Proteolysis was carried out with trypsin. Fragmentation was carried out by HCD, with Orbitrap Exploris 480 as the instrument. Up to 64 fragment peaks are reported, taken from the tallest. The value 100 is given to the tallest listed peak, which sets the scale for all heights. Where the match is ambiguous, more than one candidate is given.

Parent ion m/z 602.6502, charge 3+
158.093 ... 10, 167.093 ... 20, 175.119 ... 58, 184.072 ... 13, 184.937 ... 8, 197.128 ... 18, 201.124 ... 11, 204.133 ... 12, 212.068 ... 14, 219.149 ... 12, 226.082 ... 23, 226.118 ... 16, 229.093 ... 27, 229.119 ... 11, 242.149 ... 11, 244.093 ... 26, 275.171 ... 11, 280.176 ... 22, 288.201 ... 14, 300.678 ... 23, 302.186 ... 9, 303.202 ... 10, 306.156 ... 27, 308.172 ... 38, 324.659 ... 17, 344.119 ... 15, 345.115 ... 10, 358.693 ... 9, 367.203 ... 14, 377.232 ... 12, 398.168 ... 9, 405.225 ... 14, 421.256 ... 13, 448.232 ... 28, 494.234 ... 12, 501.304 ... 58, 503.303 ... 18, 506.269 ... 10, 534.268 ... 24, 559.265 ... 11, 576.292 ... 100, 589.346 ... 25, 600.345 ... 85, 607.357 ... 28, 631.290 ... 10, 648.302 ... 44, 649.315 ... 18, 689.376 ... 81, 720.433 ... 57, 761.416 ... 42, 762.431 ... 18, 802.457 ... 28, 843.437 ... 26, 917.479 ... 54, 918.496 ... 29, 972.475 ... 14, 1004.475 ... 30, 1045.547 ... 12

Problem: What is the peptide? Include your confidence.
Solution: PAHVENLQDLIQC[+57.0215]LR
Assignment confidence: 99%

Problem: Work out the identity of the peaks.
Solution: 576.292 [y4]; 689.376 [y5]; 175.119 [y1]; 917.479 [y7]; 648.302 [b6]; 308.172 [internal AHV]; 1004.475 [b9]; 802.457 [y6]; 448.232 [y3]; 306.156 [b3]; 244.093 [internal EN]; 534.268 [b5]; 226.082 [internal EN-18]; 324.659 [b6^2]; 405.225 [b4]; 288.201 [y2]; 1045.547 [y8]; 377.232 [a4]; 494.234 [b9-17^2]; 559.265 [y4-17]; 201.124 [internal VE-28]; 229.119 [internal VE]; 242.149 [internal LQ]; 158.093 [y1-17]; 631.290 [b6-17]; 506.269 [a5]